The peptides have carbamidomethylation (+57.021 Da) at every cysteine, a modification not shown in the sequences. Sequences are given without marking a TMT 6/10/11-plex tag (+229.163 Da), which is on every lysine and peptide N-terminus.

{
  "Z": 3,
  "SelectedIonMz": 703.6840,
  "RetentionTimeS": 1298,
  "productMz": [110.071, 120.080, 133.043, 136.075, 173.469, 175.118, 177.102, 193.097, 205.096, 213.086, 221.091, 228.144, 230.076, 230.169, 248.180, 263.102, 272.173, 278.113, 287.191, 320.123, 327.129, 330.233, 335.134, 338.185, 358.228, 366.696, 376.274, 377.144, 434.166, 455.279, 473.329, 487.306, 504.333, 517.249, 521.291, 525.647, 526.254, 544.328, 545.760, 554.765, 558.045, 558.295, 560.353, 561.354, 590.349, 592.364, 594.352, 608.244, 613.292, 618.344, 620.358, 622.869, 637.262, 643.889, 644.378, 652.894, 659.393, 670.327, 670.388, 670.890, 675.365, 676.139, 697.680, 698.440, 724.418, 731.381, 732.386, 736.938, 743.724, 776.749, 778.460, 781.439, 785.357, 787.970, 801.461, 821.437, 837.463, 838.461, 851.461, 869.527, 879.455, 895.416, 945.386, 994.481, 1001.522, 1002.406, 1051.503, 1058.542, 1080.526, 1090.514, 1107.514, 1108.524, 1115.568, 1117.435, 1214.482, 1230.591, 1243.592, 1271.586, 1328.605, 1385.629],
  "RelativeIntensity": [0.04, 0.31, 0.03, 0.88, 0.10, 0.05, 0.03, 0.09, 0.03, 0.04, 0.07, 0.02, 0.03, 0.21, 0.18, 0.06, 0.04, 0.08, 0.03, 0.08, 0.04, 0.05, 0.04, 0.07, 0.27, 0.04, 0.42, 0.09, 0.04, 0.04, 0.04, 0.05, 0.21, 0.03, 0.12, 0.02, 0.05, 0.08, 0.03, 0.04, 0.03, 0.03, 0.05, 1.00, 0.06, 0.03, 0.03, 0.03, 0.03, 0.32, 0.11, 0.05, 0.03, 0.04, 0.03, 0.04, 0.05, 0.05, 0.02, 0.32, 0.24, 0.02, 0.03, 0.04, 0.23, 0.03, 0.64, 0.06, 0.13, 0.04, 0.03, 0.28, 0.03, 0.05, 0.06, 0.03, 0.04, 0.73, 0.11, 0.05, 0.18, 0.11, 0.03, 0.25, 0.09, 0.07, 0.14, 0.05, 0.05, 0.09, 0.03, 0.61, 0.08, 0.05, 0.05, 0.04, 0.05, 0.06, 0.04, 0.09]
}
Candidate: GAPYGGFN[Deamidated]GGYGGYGQK
Match confidence: 0.99
Close rivals: none
Modified residues: deamidation on N8; Monoisotopic mass: 2108.0369 Da; Matched intensity: 75%; Backbone bonds with an ion: 16 of 16; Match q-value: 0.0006; Organism: Chaetomium thermophilum; Precursor neutral mass: 2108.030 Da; Residues whose order the peaks leave open: none
Explained peaks: 120.080 (immonium F), 136.075 (immonium Y), 177.102 (internal GF-CO), 193.097 (internal YG-CO), 205.096 (internal GF), 221.091 (internal YG), 230.076 (internal N[Deamidated]GG), 230.169 (intact tag), 263.102 (internal FN[Deamidated]), 278.113 (internal YGG), 287.191 (b1), 320.123 (internal GFN[Deamidated]), 330.233 (a2), 335.134 (internal GGYG), 358.228 (b2), 376.274 (y1), 377.144 (internal GGFN[Deamidated]), 455.279 (b3), 487.306 (y2-NH3), 504.333 (y2), 544.328 (y3-NH3), 561.354 (y3), 590.349 (a4), 618.344 (b4), 637.262 (internal PYGGFN[Deamidated]), 675.365 (b5), 697.680 (precursor-H2O³⁺), 724.418 (y4), 732.386 (b6), 781.439 (y5), 821.437 (y6-NH3), 838.461 (y6), 851.461 (a7), 879.455 (b7), 994.481 (b8), 1001.522 (y7), 1051.503 (b9), 1058.542 (y8), 1080.526 (a10), 1090.514 (b10-H2O), 1108.524 (b10), 1115.568 (y9), 1230.591 (y10), 1243.592 (a11), 1271.586 (b11), 1328.605 (b12), 1385.629 (b13)

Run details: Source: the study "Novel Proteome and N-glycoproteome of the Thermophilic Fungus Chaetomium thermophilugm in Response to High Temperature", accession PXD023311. organism=Thermochaetoides thermophila. The sample: strain: CGMCC 3.17990; material: mycelium; medium: CCM medium; time: 3 days growth; temperature: 30, 50 and 55 °C mixed in one TMT set; fraction: 7. Protease used: trypsin. Fragment spectra were generated by HCD and measured on Q Exactive Plus.